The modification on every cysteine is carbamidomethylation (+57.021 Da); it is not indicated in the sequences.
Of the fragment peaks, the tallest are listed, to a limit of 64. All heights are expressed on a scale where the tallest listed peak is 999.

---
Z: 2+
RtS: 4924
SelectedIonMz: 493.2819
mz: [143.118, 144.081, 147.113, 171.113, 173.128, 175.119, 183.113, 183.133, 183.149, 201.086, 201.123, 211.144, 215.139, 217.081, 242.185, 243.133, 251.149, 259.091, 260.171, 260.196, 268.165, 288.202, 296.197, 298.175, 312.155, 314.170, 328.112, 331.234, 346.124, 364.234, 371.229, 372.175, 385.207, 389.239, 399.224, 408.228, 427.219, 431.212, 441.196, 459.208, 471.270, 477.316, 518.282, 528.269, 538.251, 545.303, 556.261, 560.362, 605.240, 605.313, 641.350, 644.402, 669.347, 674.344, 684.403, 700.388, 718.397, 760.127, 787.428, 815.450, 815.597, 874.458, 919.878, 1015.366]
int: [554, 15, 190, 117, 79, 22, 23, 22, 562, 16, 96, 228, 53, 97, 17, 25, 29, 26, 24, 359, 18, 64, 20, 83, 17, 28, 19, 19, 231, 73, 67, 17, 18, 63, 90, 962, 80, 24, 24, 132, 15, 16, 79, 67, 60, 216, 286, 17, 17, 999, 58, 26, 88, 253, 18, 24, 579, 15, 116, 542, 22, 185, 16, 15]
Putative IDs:
1. GLPLSEEIK, 0.99
Modifications: none | Elemental formula: C44H76N10O15 | Precursor error: +0.1 ppm | Matched intensity: 79% | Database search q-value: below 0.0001 | Taxon: Bdellovibrio bacteriovorus | Order not shown by the fragments: G1-L2
Matched peaks: 147.113 -> y1+, 260.196 -> y2+, 389.239 -> y3+, 518.282 -> y4+, 605.313 -> y5+, 718.397 -> y6+, 815.450 -> y7+, 408.228 -> y7++, 171.113 -> b2+, 268.165 -> b3+, 242.185 -> y2-H2O+, 371.229 -> y3-H2O+, 700.388 -> y6-H2O+, 399.224 -> y7-H2O++, 143.118 -> a2+, 183.149 -> int(LP-CO), 211.144 -> int(LP), 215.139 -> int(EI-CO), 217.081 -> int(SE), 243.133 -> int(EI), 259.091 -> int(EE), 298.175 -> int(PLS), 328.112 -> int(SEE-H2O), 346.124 -> int(SEE), 372.175 -> int(EEI), 427.219 -> int(PLSE), 459.208 -> int(LSEE), 556.261 -> int(PLSEE), 669.347 -> int(PLSEEI)
Another precursor seems to contribute: LSIEGAEIR (2+, m/z 494.28): 175.119 -> y1+, 201.123 -> b2+, 288.202 -> y2+, 545.303 -> y5+, 674.344 -> y6+, 787.428 -> y7+, 874.458 -> y8+

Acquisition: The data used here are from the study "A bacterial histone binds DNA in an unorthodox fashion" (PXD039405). The sample: organism: Bdellovibrio bacteriovorus; material: cells; extract: whole cell extract; method: Q Exactive, HCD, 120 min gradient. The protease here was trypsin. MS2 fragmentation method: HCD.